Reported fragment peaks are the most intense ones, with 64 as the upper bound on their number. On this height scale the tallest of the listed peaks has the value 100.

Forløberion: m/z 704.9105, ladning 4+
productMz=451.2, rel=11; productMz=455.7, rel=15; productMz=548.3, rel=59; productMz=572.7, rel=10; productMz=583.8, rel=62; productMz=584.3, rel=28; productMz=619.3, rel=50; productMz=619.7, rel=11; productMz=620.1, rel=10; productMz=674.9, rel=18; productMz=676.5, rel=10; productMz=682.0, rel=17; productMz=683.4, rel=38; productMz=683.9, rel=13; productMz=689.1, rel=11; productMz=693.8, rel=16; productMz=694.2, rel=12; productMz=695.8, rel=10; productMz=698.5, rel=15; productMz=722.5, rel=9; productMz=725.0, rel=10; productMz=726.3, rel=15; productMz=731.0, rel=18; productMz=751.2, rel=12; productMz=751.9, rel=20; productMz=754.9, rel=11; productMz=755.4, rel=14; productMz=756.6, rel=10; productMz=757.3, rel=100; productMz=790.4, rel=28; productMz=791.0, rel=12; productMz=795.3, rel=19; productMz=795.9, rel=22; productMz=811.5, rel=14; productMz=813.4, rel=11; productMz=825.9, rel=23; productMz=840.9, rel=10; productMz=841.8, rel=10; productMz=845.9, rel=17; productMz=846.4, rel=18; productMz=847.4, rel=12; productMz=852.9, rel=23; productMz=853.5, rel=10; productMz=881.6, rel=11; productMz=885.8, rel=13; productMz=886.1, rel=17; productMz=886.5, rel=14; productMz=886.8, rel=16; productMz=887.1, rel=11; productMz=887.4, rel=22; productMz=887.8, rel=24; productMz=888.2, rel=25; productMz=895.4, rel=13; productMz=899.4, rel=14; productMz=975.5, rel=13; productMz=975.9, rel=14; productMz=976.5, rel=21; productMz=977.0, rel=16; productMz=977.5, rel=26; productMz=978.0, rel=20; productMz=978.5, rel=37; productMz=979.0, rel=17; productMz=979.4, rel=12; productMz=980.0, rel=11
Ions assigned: 451.2 is y1 +K(+304.21); 583.8 is y5^2+; 619.3 is y6^2+ +A; 683.4 is y7^2+ +Q; 757.3 is y16^3+; 548.3 is b2 +(+304.21)-QD; 790.4 is b12^2+; 825.9 is b13^2+ +A
Candidate sequences:
  (+304.21)-QDPPSVVVTSHQAPGEK(+304.21)K(+304.21) (confidence 99%)
PTMs: a TMTpro tag on the N-terminus, a TMTpro tag on K17 and a TMTpro tag on K18 | Formula: C106[13C]21H209N27[15N]6O37 | Theoretical neutral mass: 2815.6014 Da | Precursor mass error: +4.1 ppm | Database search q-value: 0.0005 | Observed mass: 2815.613 Da

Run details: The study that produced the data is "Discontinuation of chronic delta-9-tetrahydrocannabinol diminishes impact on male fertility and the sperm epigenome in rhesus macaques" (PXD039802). Source species: Macaca mulatta. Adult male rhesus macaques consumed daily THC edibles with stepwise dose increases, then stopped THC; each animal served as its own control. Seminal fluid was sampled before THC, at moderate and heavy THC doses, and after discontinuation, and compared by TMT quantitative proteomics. Digestion of the proteins employed trypsin. For these measurements the instrument was Orbitrap Fusion. Fragment m/z values are accurate only to about 0.5.